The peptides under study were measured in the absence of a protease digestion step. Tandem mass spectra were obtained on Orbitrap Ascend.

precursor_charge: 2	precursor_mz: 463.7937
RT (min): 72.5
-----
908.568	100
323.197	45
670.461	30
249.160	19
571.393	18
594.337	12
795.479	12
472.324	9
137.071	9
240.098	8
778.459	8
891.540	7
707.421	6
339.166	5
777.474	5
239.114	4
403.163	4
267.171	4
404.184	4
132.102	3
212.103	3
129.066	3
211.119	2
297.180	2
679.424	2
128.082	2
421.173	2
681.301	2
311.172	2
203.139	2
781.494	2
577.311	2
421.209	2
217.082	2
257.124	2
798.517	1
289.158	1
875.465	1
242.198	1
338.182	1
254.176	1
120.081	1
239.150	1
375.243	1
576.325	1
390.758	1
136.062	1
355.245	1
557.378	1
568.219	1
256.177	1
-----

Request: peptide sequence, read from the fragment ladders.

The neutral mass is 925.573 Da for the 2+ precursor at m/z 463.7937.

y fragments, read from the C-terminus, starting with one water and one proton (19.018):
y1 132.102: +113.084 = L/I
y2 203.139: +71.037 = A
y4 472.324: +269.185 = possibly L/I + R (order not shown)
y5 571.393: +99.069 = V
y6 670.461: +99.068 = V
y7 798.517: +128.056 = Q
Taking the last y ion from MH+ leaves 128.06 = Q

Start at 1.007 (a proton) and follow the b series from the N-terminus:
b2 257.124: +256.117 = maybe Q + Q
b? 795.479: +538.355 = residues not identified by this step
Remaining mass between the last b ion and MH+ - H2O: 113.09 = L/I

Putting the steps together: QQVV(269.185 Da)AL. This is not a full sequence. Mass does not tell L from I, so L stands for either.

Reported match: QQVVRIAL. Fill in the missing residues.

Gap 269.185 -> RI (269.185)
Calculated mass 925.571 Da; observed 925.573 Da.

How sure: confident, 99%
Explained peaks: 132.102 (y1+) | 203.139 (y2+) | 239.114 (b2-H2O+) | 240.098 (b2-NH3+) | 257.124 (b2+) | 297.180 (b5-H2O++) | 338.182 (b3-H2O+) | 339.166 (b3-NH3+) | 355.245 (internal-VVR) | 472.324 (y4+) | 571.393 (y5+) | 594.337 (b5-NH3+) | 670.461 (y6+) | 707.421 (b6-NH3+) | 777.474 (b7-H2O+) | 778.459 (b7-NH3+) | 781.494 (y7-NH3+) | 795.479 (b7+) | 798.517 (y7+)